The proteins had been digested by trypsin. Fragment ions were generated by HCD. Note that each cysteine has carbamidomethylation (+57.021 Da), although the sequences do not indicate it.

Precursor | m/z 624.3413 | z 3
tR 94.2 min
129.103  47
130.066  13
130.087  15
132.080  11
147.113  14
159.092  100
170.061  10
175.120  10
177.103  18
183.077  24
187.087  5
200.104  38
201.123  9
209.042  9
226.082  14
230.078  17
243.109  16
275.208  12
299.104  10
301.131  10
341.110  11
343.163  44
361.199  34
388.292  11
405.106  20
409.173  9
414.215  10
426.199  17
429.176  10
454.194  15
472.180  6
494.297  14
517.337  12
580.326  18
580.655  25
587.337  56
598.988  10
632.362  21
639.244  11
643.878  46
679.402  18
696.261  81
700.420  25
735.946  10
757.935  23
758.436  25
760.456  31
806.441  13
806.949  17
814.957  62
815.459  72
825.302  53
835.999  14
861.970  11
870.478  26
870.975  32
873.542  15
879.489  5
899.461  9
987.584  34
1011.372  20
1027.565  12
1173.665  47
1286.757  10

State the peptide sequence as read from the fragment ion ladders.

Precursor m/z 624.3413, charge 3+, neutral mass 1870.002 Da.

y ladder as read from the C-terminus, with water plus a proton (19.018) as the base:
y1 147.113: +128.095 = K
y2 275.208: +128.095 = K
y3 388.292: +113.084 = L/I
y4 517.337: +129.045 = E
y5 632.362: +115.025 = D
y6 760.456: +128.094 = K
y7 873.542: +113.086 = L/I
y8 987.584: +114.042 = N
y9 1173.665: +186.081 = W
y10 1286.757: +113.092 = L/I
Remaining mass between the last y ion and MH+: 584.25 = a gap (residues unknown)

b ladder, read from the N-terminal end, beginning with a proton (1.007):
b2 243.109: +242.102 = a gap, perhaps N + Q
b4 472.180: +229.071 = a gap, perhaps D + N

Across the two ladders, b 472.180 to the complement of y 1286.757: 113.08 = L/I

Sequence with mass gaps: <gap 242.102><gap 229.071>LLWNLKDELKK. L = Leu or Ile.

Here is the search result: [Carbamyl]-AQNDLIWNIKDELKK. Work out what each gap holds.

[Carbamyl]-AQ accounts for the 242.102 gap (calc. 242.102).
ND accounts for the 229.071 gap (calc. 229.070).
The peptide's calculated mass is 1869.995 Da.

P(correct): 99%
Peak assignments: {"y1-H2O": 129.103, "y1-NH3": 130.087, "y1": 147.113, "immonium W": 159.092, "b2-NH3": 226.082, "internal ND": 230.078, "b2": 243.109, "y2": 275.208, "internal WN": 301.131, "internal NDL": 343.163, "y3": 388.292, "internal IWN": 414.215, "b4": 472.180, "y8²⁺": 494.297, "y4": 517.337, "y9²⁺": 587.337, "y5": 632.362, "y10²⁺": 643.878, "y11²⁺": 700.420, "y12²⁺": 757.935, "y12²⁺ isotope": 758.436, "y6": 760.456, "y13-NH3²⁺": 806.441, "y13-NH3²⁺ isotope": 806.949, "y13²⁺": 814.957, "y13²⁺ isotope": 815.459, "y14-NH3²⁺": 870.478, "y14-NH3²⁺ isotope": 870.975, "y7": 873.542, "y8": 987.584, "y9": 1173.665, "y10": 1286.757}